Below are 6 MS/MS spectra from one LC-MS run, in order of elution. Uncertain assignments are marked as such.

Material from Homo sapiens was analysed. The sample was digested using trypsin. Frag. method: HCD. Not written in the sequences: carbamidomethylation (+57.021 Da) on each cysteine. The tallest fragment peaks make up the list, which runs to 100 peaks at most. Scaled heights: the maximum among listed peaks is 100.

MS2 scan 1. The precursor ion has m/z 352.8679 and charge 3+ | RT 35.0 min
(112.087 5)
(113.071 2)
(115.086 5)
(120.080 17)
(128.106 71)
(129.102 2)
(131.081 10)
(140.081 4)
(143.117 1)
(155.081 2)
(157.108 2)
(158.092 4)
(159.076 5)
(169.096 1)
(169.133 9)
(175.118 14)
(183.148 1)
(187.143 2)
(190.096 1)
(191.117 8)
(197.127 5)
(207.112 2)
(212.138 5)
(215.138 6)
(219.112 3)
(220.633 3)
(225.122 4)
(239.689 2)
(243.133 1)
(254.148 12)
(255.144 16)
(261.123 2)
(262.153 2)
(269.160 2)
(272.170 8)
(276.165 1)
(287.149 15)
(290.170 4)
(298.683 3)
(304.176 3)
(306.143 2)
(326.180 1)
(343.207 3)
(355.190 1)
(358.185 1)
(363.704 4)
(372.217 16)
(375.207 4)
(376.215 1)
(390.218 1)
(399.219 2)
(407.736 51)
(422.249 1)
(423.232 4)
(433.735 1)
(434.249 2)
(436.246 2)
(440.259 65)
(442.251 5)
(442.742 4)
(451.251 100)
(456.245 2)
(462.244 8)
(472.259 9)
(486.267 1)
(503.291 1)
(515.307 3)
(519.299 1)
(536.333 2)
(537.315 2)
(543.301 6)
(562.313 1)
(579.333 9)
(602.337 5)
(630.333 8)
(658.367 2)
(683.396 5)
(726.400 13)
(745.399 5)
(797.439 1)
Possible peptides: {"(+42.01)-LSAFRPAPR": "99%"}
Modified residues: acetylation on the N-terminus
Species: Homo sapiens
Peaks accounted for: 112.087 imm R-NH3, 120.080 imm F, 128.106 a1, 131.081 internal-SA-CO, 157.108 y1-H2O, 158.092 y1-NH3, 159.076 internal-SA, 169.096 internal-PA, 175.118 y1, 191.117 internal-AF-CO, 215.138 a2, 219.112 internal-AF, 220.633 y4(2+), 225.122 b2-H2O, 243.133 b2, 255.144 y2-NH3, 272.170 y2, 290.170 y5-NH3(2+), 298.683 y5(2+), 304.176 internal-FR, 306.143 internal-SAF, 326.180 y3-NH3, 343.207 y3, 363.704 y6-NH3(2+), 372.217 y6(2+), 399.219 y7-NH3(2+), 407.736 y7(2+), 422.249 y4-H2O, 423.232 y4-NH3, 440.259 y4, 442.251 y8-H2O(2+), 442.742 y8-NH3(2+), 451.251 y8(2+), 462.244 internal-SAFR, 579.333 y5-NH3, 726.400 y6-NH3, 797.439 y7-NH3

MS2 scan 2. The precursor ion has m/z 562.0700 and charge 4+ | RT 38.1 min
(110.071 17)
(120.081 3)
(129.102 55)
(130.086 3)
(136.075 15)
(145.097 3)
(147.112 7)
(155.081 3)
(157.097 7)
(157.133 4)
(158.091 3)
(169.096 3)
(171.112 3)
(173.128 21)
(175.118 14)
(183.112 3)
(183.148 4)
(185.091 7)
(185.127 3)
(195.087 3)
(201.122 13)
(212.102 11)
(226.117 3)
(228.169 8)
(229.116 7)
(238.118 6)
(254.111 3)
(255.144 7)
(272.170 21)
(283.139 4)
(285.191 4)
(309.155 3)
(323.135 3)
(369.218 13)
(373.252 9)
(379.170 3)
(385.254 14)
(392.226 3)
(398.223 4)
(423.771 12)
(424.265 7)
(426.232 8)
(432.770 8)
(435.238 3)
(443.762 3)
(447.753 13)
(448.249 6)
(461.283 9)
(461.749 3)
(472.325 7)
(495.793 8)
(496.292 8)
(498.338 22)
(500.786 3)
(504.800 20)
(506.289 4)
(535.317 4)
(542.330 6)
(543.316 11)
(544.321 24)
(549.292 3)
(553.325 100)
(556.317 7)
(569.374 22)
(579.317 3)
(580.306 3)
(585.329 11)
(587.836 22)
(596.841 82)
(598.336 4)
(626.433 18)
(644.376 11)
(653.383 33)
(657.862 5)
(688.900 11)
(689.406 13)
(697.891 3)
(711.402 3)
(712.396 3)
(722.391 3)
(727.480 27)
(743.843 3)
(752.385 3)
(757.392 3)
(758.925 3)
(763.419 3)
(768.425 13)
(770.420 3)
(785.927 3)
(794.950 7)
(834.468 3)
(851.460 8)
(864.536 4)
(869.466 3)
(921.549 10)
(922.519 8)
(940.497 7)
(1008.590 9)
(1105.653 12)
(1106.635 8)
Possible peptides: {"VKLDSPAGTALSPSGHTKLLPR": "98%"}
Modified residues: none
Species: Homo sapiens
Peaks accounted for: 110.071 imm H, 157.097 internal-SP-CO, 157.133 internal-AL-CO, 158.091 y1-NH3, 169.096 internal-PA, 173.128 internal-LS-CO, 175.118 y1, 183.112 internal-LS-H2O, 185.091 internal-SP, 185.127 internal-AL, 195.087 internal-GH, 201.122 internal-LS, 226.117 internal-PAG, 228.169 b2, 229.116 internal-LD, 255.144 y2-NH3, 272.170 y2, 369.218 y10(3+), 379.170 internal-PSGH, 385.254 y3, 423.771 y7-H2O(2+), 426.232 b9-H2O(2+), 432.770 y7(2+), 435.238 b9(2+), 461.283 y8(2+), 461.749 b10-H2O(2+), 495.793 y9-H2O(2+), 496.292 y9-H2O(2+) M+1, 498.338 y4, 504.800 y9(2+), 543.316 b5, 544.321 y10-H2O(2+), 553.325 y10(2+), 587.836 y11-H2O(2+), 596.841 y11(2+), 626.433 y5, 644.376 y12-H2O(2+), 653.383 y12(2+), 688.900 y13(2+), 689.406 y13(2+) M+1, 711.402 b7, 727.480 y6, 758.925 y15-H2O(2+), 768.425 b8, 851.460 b9-H2O, 864.536 y7, 869.466 b9, 921.549 y8, 940.497 b10, 1008.590 y9, 1105.653 y10

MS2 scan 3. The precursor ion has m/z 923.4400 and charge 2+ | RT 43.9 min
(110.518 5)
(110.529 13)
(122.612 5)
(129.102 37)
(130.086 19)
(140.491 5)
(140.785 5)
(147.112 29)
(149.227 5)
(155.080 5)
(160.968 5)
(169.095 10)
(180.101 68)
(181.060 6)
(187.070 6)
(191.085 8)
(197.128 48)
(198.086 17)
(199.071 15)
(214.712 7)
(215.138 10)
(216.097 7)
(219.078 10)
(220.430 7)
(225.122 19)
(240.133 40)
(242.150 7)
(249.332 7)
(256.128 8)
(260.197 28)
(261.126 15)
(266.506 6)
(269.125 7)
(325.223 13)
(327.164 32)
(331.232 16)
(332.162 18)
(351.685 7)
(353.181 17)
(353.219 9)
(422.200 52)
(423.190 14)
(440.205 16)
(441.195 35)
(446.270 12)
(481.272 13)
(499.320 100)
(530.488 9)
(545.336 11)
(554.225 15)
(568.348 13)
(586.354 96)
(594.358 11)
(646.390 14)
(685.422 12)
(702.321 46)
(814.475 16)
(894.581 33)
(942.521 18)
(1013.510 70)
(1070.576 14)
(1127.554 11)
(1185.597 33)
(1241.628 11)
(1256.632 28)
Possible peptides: {"ELQSMADQEQVSPAAIK as its M+1 isotope": "65%", "ELQ(+0.98)SMADQEQVSPAAIK": "25%"}
Deamidation and a 13C precursor both add about 1 Da.
Species: Homo sapiens
Peaks accounted for, assuming the first: 129.102 y1-H2O, 130.086 y1-NH3, 147.112 y1, 215.138 a2, 225.122 b2-H2O, 240.133 internal-PAA, 256.128 internal-SPA, 260.197 y2, 327.164 internal-SPAA, 331.232 y3, 353.181 b3-H2O, 353.219 internal-PAAI, 440.205 b4-H2O, 441.195 b4-NH3, 499.320 y5, 568.348 y6-H2O, 586.354 y6, 685.422 y7, 942.521 y9, 1070.576 y10, 1185.597 y11, 1256.632 y12

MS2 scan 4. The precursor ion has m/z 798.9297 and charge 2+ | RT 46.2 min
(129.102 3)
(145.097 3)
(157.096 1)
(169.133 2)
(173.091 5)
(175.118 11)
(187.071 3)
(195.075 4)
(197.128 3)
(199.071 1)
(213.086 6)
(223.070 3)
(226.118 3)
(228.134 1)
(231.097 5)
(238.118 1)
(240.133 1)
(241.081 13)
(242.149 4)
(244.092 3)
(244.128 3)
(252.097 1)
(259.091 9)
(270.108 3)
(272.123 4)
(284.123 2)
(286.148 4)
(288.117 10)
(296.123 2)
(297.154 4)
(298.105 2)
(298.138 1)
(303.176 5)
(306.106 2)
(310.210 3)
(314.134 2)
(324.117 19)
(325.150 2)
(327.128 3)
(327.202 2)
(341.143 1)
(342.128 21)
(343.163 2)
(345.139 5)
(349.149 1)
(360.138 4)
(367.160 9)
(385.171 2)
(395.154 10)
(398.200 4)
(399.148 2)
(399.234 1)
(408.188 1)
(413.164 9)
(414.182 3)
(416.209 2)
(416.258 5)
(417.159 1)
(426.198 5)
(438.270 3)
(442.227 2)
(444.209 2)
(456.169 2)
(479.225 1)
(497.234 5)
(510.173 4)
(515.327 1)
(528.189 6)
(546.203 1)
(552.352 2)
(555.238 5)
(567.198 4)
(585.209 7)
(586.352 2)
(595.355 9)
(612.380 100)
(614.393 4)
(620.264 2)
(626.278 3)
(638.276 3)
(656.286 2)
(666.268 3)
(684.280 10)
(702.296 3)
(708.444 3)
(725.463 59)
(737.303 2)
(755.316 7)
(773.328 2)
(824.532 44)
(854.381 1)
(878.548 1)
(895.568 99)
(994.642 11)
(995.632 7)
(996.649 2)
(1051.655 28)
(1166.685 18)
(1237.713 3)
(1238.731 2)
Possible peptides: {"EQ(+0.98)TADGVAVIPVLQR": "99%"}
Modified residues: deamidation on Q2
Species: Homo sapiens
Peaks accounted for: 129.102 internal-GV-CO, 145.097 internal-TA-CO, 157.096 internal-GV, 169.133 internal-PV-CO, 173.091 internal-TA, 175.118 y1, 187.071 internal-AD, 197.128 internal-PV, 228.134 internal-GVA, 231.097 a2, 241.081 b2-H2O, 242.149 internal-LQ, 244.092 internal-ADG, 259.091 b2, 270.108 internal-TAD-H2O, 272.123 internal-DGV, 286.148 y2-NH3, 288.117 internal-TAD, 303.176 y2, 310.210 internal-VIP, 327.202 internal-GVAV, 342.128 b3-H2O, 345.139 internal-TADG, 360.138 b3, 399.234 y3-NH3, 413.164 b4-H2O, 416.258 y3, 417.159 internal-Q(+0.98)TAD, 438.270 internal-PVLQ, 515.327 y4, 528.189 b5-H2O, 546.203 b5, 585.209 b6-H2O, 595.355 y5-NH3, 612.380 y5, 684.280 b7-H2O, 702.296 b7, 725.463 y6, 755.316 b8-H2O, 773.328 b8, 824.532 y7, 854.381 b9-H2O, 878.548 y8-NH3, 895.568 y8, 994.642 y9, 1051.655 y10, 1166.685 y11, 1237.713 y12

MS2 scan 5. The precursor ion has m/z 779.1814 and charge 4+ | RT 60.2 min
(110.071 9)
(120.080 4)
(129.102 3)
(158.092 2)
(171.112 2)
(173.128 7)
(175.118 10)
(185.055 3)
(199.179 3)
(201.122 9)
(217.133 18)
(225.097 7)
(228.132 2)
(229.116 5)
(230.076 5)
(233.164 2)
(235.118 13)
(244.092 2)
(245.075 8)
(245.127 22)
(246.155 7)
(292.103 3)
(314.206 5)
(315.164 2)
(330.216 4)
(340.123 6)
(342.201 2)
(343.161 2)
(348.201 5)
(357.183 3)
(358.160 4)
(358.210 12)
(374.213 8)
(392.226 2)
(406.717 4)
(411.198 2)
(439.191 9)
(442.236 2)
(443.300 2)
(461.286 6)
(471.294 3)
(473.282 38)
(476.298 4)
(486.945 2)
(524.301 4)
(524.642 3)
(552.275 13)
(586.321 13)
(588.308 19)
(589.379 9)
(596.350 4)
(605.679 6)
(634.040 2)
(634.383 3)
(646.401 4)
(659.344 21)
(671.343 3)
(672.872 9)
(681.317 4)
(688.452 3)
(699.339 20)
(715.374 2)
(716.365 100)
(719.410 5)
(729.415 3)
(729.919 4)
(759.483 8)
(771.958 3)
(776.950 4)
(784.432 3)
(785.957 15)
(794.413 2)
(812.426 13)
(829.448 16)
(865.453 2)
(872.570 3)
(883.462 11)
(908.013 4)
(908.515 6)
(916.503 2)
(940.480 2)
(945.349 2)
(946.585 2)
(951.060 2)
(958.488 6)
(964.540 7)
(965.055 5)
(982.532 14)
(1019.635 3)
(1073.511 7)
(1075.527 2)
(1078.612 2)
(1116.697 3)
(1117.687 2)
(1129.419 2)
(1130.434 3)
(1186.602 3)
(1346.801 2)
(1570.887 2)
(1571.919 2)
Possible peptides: {"HSDVLFLAVKPHIIPFILDEIGADVQAR": "99%"}
Modified residues: none
Species: Homo sapiens
Peaks accounted for: 110.071 imm H, 120.080 imm F, 158.092 y1-NH3, 171.112 internal-AV, 175.118 y1, 201.122 internal-LD-CO, 217.133 internal-PF-CO, 225.097 b2, 228.132 internal-VQ, 229.116 internal-LD, 235.118 internal-PH, 244.092 internal-GAD, 245.075 internal-DE, 245.127 internal-PF, 246.155 y2, 340.123 b3, 342.201 internal-ILD, 343.161 internal-DVQ, 348.201 internal-PHI, 357.183 y3-NH3, 358.160 internal-LDE, 358.210 internal-IPF, 374.213 y3, 406.717 b7(2+), 411.198 a4, 439.191 b4, 442.236 b8(2+), 461.286 internal-PHII, 471.294 internal-IIPF, 473.282 y4, 476.298 internal-KPHI, 524.301 b14(3+), 552.275 b5, 586.321 internal-PFILD, 588.308 y5, 605.679 b16(3+), 659.344 y6, 671.343 a6, 672.872 b12(2+), 699.339 b6, 716.365 y7, 719.410 b19(3+), 729.415 b13(2+), 729.919 b13(2+) M+1, 776.950 b14-H2O(2+), 784.432 a7, 785.957 b14(2+), 794.413 b7-H2O, 812.426 b7, 829.448 y8, 865.453 b8-H2O, 883.462 b8, 908.013 b16(2+), 908.515 b16(2+) M+1, 940.480 y9-H2O, 958.488 y9, 982.532 b9, 1073.511 y10, 1078.612 b19(2+), 1186.602 y11

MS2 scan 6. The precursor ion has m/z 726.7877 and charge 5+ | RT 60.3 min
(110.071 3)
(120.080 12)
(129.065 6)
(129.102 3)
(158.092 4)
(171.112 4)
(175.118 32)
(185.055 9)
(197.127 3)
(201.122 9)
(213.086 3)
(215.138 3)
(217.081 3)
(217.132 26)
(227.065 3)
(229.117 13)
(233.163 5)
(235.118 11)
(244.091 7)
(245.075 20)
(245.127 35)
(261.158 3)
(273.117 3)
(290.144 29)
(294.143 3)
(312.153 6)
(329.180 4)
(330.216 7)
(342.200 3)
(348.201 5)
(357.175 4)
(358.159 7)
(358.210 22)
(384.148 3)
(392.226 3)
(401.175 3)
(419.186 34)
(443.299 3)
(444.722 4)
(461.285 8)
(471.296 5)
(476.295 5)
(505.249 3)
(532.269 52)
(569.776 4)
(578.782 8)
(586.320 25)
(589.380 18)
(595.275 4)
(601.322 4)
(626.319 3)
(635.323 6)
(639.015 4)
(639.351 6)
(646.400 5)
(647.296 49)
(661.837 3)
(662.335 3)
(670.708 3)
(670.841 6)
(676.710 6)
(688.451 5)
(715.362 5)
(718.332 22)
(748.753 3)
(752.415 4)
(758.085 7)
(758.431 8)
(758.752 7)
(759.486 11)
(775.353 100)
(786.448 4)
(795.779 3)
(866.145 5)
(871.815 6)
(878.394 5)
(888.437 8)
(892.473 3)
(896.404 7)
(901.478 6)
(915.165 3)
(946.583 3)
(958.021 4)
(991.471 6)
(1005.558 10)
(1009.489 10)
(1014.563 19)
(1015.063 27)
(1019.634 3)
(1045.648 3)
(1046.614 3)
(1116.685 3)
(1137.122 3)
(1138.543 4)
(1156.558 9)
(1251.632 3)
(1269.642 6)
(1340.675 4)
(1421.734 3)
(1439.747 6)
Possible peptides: {"ETVQHSDVLFLAVKPHIIPFILDEIGADIEDR": "99%"}
Modified residues: none
Species: Homo sapiens
Peaks accounted for: 110.071 imm H, 120.080 imm F, 129.065 internal-GA, 158.092 y1-NH3, 171.112 internal-AV, 175.118 y1, 201.122 internal-TV, 213.086 b2-H2O, 217.081 internal-DE-CO, 217.132 internal-PF-CO, 227.065 internal-DE-H2O, 229.117 internal-LD, 233.163 internal-LF-CO, 235.118 internal-PH, 244.091 internal-GAD, 245.075 internal-DE, 245.127 internal-PF, 261.158 internal-LF, 273.117 y2-NH3, 290.144 y2, 312.153 b3-H2O, 329.180 internal-TVQ, 342.200 internal-ILD, 348.201 internal-PHI, 357.175 internal-IGAD, 358.159 internal-LDE, 358.210 internal-IPF, 401.175 y3-H2O, 419.186 y3, 444.722 y8(2+), 461.285 internal-PHII, 471.296 internal-IIPF, 476.295 internal-KPHI, 505.249 b9(2+), 532.269 y4, 569.776 b10-H2O(2+), 578.782 b10(2+), 586.320 internal-PFILD, 595.275 b5, 601.322 b16(3+), 626.319 b11-H2O(2+), 635.323 b11(2+), 639.015 b17(3+), 639.351 b17(3+) M+1, 647.296 y5, 661.837 b12-H2O(2+), 662.335 b12-NH3(2+), 670.841 b12(2+), 676.710 b18(3+), 715.362 internal-PFILDE, 718.332 y6, 758.085 b20(3+), 775.353 y7, 795.779 b21(3+), 871.815 b23(3+), 878.394 b8-H2O, 888.437 y8, 892.473 b16-H2O(2+), 896.404 b8, 901.478 b16(2+), 958.021 b17(2+), 991.471 b9-H2O, 1005.558 b18-H2O(2+), 1009.489 b9, 1014.563 b18(2+), 1015.063 b18(2+) M+1, 1138.543 b10-H2O, 1156.558 b10, 1251.632 b11-H2O, 1269.642 b11, 1340.675 b12, 1421.734 b13-H2O, 1439.747 b13